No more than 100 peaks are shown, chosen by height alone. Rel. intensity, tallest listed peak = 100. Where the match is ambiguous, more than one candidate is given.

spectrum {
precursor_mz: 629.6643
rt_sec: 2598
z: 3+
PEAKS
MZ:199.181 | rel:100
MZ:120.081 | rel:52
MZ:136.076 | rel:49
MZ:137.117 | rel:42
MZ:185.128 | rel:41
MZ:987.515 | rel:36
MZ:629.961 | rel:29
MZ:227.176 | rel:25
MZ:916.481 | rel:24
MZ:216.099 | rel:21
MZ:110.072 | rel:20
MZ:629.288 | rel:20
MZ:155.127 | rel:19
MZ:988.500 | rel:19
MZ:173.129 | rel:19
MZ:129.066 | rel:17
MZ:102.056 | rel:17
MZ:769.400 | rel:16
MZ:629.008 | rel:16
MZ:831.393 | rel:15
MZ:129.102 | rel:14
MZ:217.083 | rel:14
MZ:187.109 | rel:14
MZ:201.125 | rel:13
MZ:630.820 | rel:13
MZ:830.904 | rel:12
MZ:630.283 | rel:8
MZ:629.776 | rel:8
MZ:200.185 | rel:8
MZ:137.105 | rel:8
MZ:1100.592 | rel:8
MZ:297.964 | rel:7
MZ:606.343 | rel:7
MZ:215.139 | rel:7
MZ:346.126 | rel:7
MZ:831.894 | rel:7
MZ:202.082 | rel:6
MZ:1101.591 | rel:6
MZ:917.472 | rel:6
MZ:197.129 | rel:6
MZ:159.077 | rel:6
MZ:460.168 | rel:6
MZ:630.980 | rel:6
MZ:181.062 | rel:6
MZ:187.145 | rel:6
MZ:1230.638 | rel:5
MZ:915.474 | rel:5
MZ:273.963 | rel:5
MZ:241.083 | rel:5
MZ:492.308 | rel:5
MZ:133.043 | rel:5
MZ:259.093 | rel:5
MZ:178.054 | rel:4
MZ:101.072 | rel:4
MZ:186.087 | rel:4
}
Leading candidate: LITNSEEIAFYNGNK(+8)R(+10) 99%
Modifications: a heavy SILAC label on K15 and a heavy SILAC label on R16 | Chemical formula: C70[13C]12H129N17[15N]6O27 | Matched intensity: 57% | Backbone bonds with an ion: 8 of 15 | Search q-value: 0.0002 | Protein: ATP-binding cassette sub-family D member 3 (ABCD3, P28288) | Stretches of unproven order: T3-E7, G13-K15
Matched peaks: Imm-E = 102.056, Imm-F = 120.081, Imm-Y = 136.076, y_1 = 185.128, internal IT-CO = 187.145, internal IT-H2O = 197.129, a_2 = 199.181, a_2+i = 200.185, internal NS = 202.082, internal IT = 215.139, internal TN = 216.099, internal SE = 217.083, b_2 = 227.176, internal EE-H2O = 241.083, internal EE = 259.093, internal SEE = 346.126, internal NSEE = 460.168, y_4 = 492.308, y_5 = 606.343, y_6 = 769.400, y_14^2 = 830.904, y_7 = 916.481, y_8 = 987.515, y_9 = 1100.592, y_9+i = 1101.591

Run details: The study looks for host proteins near annexin A3 (ANXA3) in hepatitis C virus-infected hepatoma cells, using BioID2 proximity labeling with SILAC quantification. ANXA3-BioID2 or BioID2-only cells, HCV-infected or uninfected, were biotin-labeled. SILAC-labeled Huh7.5 cells, biotin labeling, streptavidin pull-down of mixed light/heavy lysates, SDS-PAGE and in-gel trypsin digestion; nanoAcquity C18 60 min gradient, Q Exactive DDA top15 HCD. Sample details: organism: Homo sapiens; hepatitis C virus; strain: Huh7.5; material: cell lysate streptavidin pull-down; extract: biotinylated proteins, streptavidin enrichment, in-gel trypsin digest. Proteolytic enzyme: trypsin. Instrument = Q Exactive; fragmentation = HCD.